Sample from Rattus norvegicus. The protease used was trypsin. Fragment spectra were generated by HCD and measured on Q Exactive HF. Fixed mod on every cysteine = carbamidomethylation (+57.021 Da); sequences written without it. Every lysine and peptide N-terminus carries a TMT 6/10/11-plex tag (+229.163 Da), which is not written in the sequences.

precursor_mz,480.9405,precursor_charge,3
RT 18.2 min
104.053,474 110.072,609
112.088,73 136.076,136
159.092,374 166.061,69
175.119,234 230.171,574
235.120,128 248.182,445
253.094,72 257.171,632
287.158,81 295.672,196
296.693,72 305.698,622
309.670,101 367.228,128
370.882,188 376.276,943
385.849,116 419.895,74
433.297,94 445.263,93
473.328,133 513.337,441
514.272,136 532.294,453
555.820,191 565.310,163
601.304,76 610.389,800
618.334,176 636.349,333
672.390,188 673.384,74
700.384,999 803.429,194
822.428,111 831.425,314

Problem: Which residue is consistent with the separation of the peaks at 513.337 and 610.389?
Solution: Observed 97.052, residue mass 97.053, matched to proline (P).

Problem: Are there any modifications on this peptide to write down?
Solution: No, nothing to report.

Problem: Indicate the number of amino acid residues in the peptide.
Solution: The peptide is 9 residues long.

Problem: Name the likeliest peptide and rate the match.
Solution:
#1 QSSPAMPHK | confident, 99%

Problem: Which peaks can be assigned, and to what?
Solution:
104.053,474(imm(M)) 110.072,609(imm(H))
112.088,73(?) 136.076,136(?)
159.092,374(?) 166.061,69(?)
175.119,234(?) 230.171,574(intact tag)
235.120,128(internal-PH) 248.182,445(?)
253.094,72(?) 257.171,632(y2++)
287.158,81(?) 295.672,196(?)
296.693,72(?) 305.698,622(y3++)
309.670,101(?) 367.228,128(?)
370.882,188(?) 376.276,943(y1+)
385.849,116(?) 419.895,74(?)
433.297,94(?) 445.263,93(b2+)
473.328,133(?) 513.337,441(y2+)
514.272,136(?) 532.294,453(b3+)
555.820,191(?) 565.310,163(?)
601.304,76(?) 610.389,800(y3+)
618.334,176(?) 636.349,333(?)
672.390,188(a5+) 673.384,74(?)
700.384,999(b5+) 803.429,194(a6+)
822.428,111(?) 831.425,314(b6+)

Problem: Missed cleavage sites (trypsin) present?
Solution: Missed cleavages: none.

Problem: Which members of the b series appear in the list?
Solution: b2, b3, b5 and b6.

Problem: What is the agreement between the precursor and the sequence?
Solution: Theoretical m/z = 480.9393, thus error = +2.5 ppm.

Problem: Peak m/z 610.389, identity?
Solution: For m/z 610.389, the assignment is y3+: the last 3 residues (PHK), charge 1+.